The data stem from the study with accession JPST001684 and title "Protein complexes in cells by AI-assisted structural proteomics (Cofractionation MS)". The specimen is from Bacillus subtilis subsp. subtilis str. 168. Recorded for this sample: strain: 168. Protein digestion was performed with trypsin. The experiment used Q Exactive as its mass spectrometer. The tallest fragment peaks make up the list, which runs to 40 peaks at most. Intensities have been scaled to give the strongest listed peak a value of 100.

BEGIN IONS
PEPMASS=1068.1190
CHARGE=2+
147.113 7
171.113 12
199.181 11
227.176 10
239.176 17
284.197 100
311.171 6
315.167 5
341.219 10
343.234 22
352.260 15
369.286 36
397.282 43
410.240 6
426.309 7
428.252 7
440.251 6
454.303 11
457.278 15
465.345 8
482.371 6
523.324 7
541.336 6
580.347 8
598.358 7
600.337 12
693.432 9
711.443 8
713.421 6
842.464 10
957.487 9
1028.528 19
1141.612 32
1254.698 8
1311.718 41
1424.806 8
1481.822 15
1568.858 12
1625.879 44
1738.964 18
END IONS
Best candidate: IGLILGSGLGILADEIE(me)NPVK
Reliability: highly likely
Alternatives: none
Theoretical neutral mass: 2134.2249 Da
Matched intensity: 83%
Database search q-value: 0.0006
Taxon: Bacillus subtilis
Order not fixed by the main ion series: I1-G2, P19-V20
Peak annotations: y1 at 147.113 | b2 at 171.113 | int(LI-CO) at 199.181 | int(LI) at 227.176 | b3 at 284.197 | int(NPV) at 311.171 | int(LGSG) at 315.167 | int(GLGI) at 341.219 | y3 at 343.234 | a4 at 369.286 | b4 at 397.282 | y4-NH3 at 440.251 | y4 at 457.278 | y5 at 600.337 | b8-H2O at 693.432 | b8 at 711.443 | y6 at 713.421 | y7 at 842.464 | y8 at 957.487 | y9 at 1028.528 | y10 at 1141.612 | y11 at 1254.698 | y12 at 1311.718 | y13 at 1424.806 | y14 at 1481.822 | y15 at 1568.858 | y16 at 1625.879 | y17 at 1738.964